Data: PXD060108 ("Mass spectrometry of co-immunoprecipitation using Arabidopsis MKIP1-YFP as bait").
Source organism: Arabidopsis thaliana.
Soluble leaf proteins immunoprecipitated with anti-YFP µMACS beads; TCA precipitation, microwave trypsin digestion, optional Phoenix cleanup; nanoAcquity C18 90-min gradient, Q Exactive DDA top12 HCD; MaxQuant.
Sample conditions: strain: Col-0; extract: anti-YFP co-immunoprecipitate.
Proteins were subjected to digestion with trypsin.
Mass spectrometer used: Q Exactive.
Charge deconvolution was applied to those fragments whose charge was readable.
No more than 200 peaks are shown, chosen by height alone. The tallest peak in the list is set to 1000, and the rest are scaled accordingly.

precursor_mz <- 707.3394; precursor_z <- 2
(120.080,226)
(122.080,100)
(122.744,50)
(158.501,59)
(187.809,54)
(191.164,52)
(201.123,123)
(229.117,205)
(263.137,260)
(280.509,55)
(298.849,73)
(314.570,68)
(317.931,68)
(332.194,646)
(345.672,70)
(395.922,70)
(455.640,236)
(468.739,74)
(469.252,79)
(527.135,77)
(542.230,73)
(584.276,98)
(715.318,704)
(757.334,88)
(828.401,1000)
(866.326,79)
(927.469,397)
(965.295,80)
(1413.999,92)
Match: LDEEVLMDFFR
Assignment confidence: 99%
PTMs: none
Elemental formula: C64H96N14O20S
Theoretical neutral mass: 1412.6646 Da
Intensity explained: 54%
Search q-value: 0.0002
Ions assigned:
120.080 → imm(F)
201.123 → a2
229.117 → b2
469.252 → y3
584.276 → y4
715.318 → y5
828.401 → y6
927.469 → y7